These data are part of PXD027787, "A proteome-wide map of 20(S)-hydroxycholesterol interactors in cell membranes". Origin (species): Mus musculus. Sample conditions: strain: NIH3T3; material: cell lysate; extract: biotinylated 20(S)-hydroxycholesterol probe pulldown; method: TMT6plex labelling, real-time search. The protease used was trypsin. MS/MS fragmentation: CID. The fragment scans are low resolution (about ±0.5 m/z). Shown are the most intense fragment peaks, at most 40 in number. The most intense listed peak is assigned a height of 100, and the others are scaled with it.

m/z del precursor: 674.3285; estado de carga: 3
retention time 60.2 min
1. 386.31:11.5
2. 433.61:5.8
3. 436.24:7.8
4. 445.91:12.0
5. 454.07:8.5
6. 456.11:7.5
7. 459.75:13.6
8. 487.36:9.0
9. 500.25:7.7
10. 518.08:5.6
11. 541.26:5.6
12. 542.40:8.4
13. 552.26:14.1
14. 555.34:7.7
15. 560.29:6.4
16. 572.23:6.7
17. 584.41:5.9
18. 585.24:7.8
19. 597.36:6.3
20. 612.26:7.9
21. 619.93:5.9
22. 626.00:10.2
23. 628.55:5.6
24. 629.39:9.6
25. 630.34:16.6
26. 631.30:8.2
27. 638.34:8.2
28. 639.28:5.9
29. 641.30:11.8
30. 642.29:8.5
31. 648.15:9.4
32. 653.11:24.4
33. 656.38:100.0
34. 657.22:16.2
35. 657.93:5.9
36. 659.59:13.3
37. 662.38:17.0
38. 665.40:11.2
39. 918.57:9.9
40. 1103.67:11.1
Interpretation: [TMT6plex]-SHLGM[Oxidation]FPQNSTSEANR (90%)
Chemical formula: C81[13C]4H134N25[15N]O29S | Matched intensity: 20% | Backbone bonds with an ion: 4 of 15 | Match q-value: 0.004 | Protein match: Peptidyl-tRNA hydrolase 2, mitochondrial (Ptrh2, Q8R2Y8) | Order not shown by the fragments: S1-M5, P7-Q8, S10-R16
Fragment ions:
1. 386.31:11.5 = b5^2+
2. 433.61:5.8 = ?
3. 436.24:7.8 = b2-H2O
4. 445.91:12.0 = ?
5. 454.07:8.5 = ?
6. 456.11:7.5 = ?
7. 459.75:13.6 = b6^2+
8. 487.36:9.0 = ?
9. 500.25:7.7 = ?
10. 518.08:5.6 = ?
11. 541.26:5.6 = ?
12. 542.40:8.4 = ?
13. 552.26:14.1 = y10^2+
14. 555.34:7.7 = ?
15. 560.29:6.4 = ?
16. 572.23:6.7 = b8^2+
17. 584.41:5.9 = ?
18. 585.24:7.8 = ?
19. 597.36:6.3 = ?
20. 612.26:7.9 = ?
21. 619.93:5.9 = ?
22. 626.00:10.2 = y11^2+
23. 628.55:5.6 = ?
24. 629.39:9.6 = b9^2+
25. 630.34:16.6 = ?
26. 631.30:8.2 = ?
27. 638.34:8.2 = ?
28. 639.28:5.9 = ?
29. 641.30:11.8 = ?
30. 642.29:8.5 = ?
31. 648.15:9.4 = ?
32. 653.11:24.4 = ?
33. 656.38:100.0 = ?
34. 657.22:16.2 = ?
35. 657.93:5.9 = ?
36. 659.59:13.3 = ?
37. 662.38:17.0 = ?
38. 665.40:11.2 = ?
39. 918.57:9.9 = b6
40. 1103.67:11.1 = y10